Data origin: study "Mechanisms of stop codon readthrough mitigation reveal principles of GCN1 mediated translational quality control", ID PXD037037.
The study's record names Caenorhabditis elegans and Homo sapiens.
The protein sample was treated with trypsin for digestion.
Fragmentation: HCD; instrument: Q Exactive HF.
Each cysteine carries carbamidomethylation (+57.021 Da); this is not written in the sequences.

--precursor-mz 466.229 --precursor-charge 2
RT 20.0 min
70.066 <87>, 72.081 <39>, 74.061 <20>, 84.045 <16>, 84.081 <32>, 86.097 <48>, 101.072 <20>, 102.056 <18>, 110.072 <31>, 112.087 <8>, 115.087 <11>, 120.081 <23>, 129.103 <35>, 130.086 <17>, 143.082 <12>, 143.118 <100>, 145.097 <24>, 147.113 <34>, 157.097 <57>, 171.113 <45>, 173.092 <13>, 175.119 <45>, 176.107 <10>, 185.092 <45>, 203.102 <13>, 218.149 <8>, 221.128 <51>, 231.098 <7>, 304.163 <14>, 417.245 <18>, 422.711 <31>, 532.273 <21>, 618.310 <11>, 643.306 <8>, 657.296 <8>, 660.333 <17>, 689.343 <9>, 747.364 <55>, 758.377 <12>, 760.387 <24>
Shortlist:
- SPSQDIER (confidence 99%)
Monoisotopic mass: 930.4407 Da
Intensity explained: 46%
Bonds covered: 7 of 7
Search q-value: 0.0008
Protein's organism: Caenorhabditis elegans
Neutral mass: 930.443 Da
Annotated peaks:
175.12,y1
304.16,y2
417.25,y3
532.27,y4
660.33,y5
747.36,y6
422.71,y7(2+)
185.09,b2
643.31,y5-NH3
157.10,a2
70.07,imm P
84.05,imm E-H2O
86.10,imm L/I
101.07,imm Q
102.06,imm E
112.09,imm R-NH3